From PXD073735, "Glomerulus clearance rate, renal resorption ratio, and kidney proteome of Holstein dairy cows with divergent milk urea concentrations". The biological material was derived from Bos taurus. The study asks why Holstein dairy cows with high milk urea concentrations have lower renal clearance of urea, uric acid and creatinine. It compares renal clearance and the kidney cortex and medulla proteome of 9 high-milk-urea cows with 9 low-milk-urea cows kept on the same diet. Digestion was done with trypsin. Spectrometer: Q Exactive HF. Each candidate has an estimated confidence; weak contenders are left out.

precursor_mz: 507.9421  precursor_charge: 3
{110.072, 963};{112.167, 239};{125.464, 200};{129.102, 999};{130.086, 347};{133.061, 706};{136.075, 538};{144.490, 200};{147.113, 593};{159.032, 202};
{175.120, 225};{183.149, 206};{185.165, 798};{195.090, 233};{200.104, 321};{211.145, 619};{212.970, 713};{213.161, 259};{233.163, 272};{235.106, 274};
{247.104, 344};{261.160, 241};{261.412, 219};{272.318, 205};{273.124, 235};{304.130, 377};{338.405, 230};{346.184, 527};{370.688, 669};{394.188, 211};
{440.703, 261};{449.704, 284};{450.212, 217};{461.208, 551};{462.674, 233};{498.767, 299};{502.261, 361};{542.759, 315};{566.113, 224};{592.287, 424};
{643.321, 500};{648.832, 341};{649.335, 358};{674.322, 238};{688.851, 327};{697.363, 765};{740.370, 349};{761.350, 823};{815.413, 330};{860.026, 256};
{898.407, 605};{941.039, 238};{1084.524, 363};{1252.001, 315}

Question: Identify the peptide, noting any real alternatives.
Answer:
* KPLVSVHSNVDGNR, probability 0.99

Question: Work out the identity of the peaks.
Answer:
  110.072 imm(H)
  175.120 y1
  211.145 b4-NH3++
  346.184 y3
  440.703 y8-H2O++
  449.704 y8++
  461.208 y4
  502.261 precursor-NH3+++
  542.759 y10++
  592.287 y11++
  648.832 y12++
  649.335 y12++ 13C
  674.322 y6
  688.851 y13-NH3++
  697.363 y13++
  761.350 y7
  898.407 y8
  1084.524 y10

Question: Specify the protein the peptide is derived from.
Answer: Malonyl-CoA-acyl carrier protein transacylase, mitochondrial (MCAT, E1BPG0), residues 389 to 402.

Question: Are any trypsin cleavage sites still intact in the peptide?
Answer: Zero missed sites.